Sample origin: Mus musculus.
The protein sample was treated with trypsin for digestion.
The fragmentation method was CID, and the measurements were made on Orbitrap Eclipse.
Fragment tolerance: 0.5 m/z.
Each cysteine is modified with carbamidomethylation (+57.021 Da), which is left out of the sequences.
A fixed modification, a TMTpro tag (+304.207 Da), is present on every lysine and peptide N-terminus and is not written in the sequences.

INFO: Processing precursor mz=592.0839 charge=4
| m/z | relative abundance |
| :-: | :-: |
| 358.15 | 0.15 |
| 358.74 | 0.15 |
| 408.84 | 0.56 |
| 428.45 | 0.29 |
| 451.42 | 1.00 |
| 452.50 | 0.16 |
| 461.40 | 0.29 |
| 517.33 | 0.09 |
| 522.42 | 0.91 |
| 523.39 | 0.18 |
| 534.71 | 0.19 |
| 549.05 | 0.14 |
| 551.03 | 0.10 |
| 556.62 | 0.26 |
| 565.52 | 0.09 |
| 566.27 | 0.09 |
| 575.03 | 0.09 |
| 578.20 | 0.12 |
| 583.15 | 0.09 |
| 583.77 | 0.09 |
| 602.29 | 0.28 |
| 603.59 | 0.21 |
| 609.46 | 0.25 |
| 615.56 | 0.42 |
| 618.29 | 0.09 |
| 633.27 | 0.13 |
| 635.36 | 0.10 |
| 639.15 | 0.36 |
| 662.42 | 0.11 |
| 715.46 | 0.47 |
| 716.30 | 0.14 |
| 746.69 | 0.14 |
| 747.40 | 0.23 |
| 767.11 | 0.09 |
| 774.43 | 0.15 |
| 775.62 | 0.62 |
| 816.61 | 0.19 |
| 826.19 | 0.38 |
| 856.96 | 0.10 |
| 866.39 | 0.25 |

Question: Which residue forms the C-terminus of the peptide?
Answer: Lysine [K].

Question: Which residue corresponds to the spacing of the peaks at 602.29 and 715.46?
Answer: The match is leucine or isoleucine (L/I): gap 113.17, residue mass 113.08.

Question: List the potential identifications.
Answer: AILITGCDSGFGFSLAK
Match probability: 99%

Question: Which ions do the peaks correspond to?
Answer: [(451.42, "y_1"), (452.50, "y_1 M+1"), (461.40, "a_2"), (522.42, "y_2"), (523.39, "y_2 M+1"), (575.03, "b_8(2+)"), (602.29, "b_3"), (609.46, "y_9(2+) or b_9-H2O(2+)"), (635.36, "y_3"), (715.46, "b_4"), (716.30, "b_4 M+1"), (775.62, "y_12(2+)"), (816.61, "b_5"), (826.19, "y_13(2+)")]

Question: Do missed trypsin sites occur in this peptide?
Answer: There are none.